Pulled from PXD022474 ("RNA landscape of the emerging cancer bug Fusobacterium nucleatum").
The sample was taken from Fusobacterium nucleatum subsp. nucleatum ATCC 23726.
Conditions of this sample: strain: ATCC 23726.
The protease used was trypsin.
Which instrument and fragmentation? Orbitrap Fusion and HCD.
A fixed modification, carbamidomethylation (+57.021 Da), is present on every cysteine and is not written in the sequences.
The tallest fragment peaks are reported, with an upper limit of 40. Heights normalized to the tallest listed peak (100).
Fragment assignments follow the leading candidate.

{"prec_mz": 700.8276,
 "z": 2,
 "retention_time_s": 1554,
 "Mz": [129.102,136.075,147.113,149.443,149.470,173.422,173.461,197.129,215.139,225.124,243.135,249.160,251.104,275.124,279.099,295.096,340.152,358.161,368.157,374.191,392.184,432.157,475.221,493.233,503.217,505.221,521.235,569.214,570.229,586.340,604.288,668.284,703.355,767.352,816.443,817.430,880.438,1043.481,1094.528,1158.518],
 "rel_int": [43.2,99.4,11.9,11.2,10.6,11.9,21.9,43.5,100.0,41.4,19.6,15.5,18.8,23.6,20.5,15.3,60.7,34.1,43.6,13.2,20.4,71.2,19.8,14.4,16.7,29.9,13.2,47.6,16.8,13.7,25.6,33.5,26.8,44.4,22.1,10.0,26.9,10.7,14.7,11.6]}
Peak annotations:
* 295.096 = y2
* 432.157 = y3
* 569.214 = y4
* 668.284 = y5
* 767.352 = y6
* 880.438 = y7
* 1158.518 = y9
* 243.135 = b2
* 358.161 = b3
* 368.157 = y3-CH4SO
* 604.288 = y5-CH4SO
* 703.355 = y6-CH4SO
* 816.443 = y7-CH4SO
* 1094.528 = y9-CH4SO
* 225.124 = b2-H2O
* 340.152 = b3-H2O
* 503.217 = b4-H2O
* 215.139 = a2
* 251.104 = int DY-CO
* 275.124 = int HH
* 279.099 = int DY
* 374.191 = int VHH
* 392.184 = int LDY
* 136.075 = imm(Y)
Top hit: ELDYLVVHHM(+15.99)E - 98%
Modifications: oxidation on M10 | Elemental formula: C62H93N15O20S | Backbone bonds with an ion: 8 of 10 | Termini: one end was not made by the enzyme | Residues the ladder does not order: E1-L2, M10-E11